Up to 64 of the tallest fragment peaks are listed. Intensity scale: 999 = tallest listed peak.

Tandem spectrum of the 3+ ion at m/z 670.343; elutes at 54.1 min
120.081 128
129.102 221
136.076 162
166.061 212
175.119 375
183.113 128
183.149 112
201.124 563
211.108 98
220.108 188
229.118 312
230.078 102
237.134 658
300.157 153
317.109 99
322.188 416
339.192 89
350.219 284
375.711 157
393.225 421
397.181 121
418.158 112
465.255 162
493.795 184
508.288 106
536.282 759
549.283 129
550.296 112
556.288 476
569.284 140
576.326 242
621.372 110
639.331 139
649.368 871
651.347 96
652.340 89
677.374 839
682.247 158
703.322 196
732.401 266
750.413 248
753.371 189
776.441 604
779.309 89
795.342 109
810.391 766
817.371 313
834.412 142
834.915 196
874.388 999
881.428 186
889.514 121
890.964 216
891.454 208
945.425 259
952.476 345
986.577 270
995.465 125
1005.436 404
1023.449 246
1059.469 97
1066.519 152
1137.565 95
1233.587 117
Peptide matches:
  EVIC[Carbamidomethyl]DKYDPLVTSWRK (confidence 90%)
Molecular formula: C90H141N23O27S
Theoretical neutral mass: 2008.0088 Da
From protein: Sushi domain-containing protein (A0A8C4NNZ1)
Location: 333-348
Taxon: Dicentrarchus labrax
Stretches of unproven order: E1-V2, C4-D8, S13-K16
Labelled peaks: [(129.102, "y1-H2O"), (136.076, "imm Y"), (201.124, "a2"), (211.108, "b2-H2O"), (229.118, "b2"), (339.192, "y5++"), (493.795, "y8++"), (576.326, "y4"), (677.374, "y5"), (776.441, "y6"), (834.412, "y13++"), (834.915, "y13++ isotope"), (889.514, "y7"), (890.964, "y14++"), (986.577, "y8"), (1005.436, "b8-H2O"), (1023.449, "b8"), (1233.587, "b10")]
Likely co-fragmented peptide: VHLDAITSDNAGNM[Oxidation]YAFR/3 at m/z 670.98, with y1 175.119, b2 237.134, y2 322.188, b3 350.219, y3 393.225, b5 536.282, y4 556.288, b6 649.368, y5 703.322, b7 750.413, y6 817.371, y7 874.388, y8 945.425, b9 952.476, y9 1059.469, b10 1066.519

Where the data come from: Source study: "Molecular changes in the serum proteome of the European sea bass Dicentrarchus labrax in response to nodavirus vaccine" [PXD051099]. The sample under study is from Dicentrarchus labrax. Sample conditions: material: blood serum. Proteolytic enzyme: trypsin. What were the spectra measured on? Orbitrap Exploris 480.